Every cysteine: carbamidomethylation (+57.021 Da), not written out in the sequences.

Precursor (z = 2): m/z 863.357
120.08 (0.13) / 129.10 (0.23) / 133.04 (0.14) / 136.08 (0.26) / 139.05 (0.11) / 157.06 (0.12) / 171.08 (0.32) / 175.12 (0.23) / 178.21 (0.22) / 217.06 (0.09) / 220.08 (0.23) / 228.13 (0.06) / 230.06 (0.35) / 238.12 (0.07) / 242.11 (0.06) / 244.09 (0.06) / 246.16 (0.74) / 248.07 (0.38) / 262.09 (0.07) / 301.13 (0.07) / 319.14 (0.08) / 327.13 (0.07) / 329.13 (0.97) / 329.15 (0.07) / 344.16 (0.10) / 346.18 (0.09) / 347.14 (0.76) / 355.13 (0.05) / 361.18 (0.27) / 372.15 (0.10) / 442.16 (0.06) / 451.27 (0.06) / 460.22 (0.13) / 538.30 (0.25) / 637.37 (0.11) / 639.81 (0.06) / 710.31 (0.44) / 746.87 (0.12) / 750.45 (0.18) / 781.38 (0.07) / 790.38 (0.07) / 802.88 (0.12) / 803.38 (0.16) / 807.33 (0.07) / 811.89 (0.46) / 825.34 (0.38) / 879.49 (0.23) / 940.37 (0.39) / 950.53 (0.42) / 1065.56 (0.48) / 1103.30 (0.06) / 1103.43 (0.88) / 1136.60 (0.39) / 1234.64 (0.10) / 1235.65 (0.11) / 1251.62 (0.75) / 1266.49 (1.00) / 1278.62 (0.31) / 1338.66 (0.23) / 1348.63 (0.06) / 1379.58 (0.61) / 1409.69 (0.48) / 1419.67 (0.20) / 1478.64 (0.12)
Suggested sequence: CSVLYYDDSFDDAR
Est. probability: 0.99
Theoretical neutral mass: 1724.6988 Da
Share of listed intensity explained: 55%
Neutral mass: 1724.699 Da
Order not fixed by the main ion series: C1-S2, F10-D11
Fragment assignments:
m/z 175.12: y1
m/z 246.16: y2
m/z 361.18: y3
m/z 710.31: y6
m/z 825.34: y7
m/z 940.37: y8
m/z 1266.49: y10
m/z 1379.58: y11
m/z 1478.64: y12
m/z 248.07: b2
m/z 347.14: b3
m/z 460.22: b4
m/z 1103.43: b9
m/z 344.16: y3-NH3
m/z 807.33: y7-H2O
m/z 230.06: b2-H2O
m/z 329.13: b3-H2O
m/z 133.04: a1
m/z 220.08: a2
m/z 319.14: a3
m/z 327.13: int. YY
m/z 442.16: int. YYD
m/z 120.08: immonium F
m/z 136.08: immonium Y

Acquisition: The analysed material came from Borreliella burgdorferi. Sample conditions: run type: fraction series; strain: B31-5A4; extract: total proteome, high pH reversed-phase fractionation; fraction: fraction 10.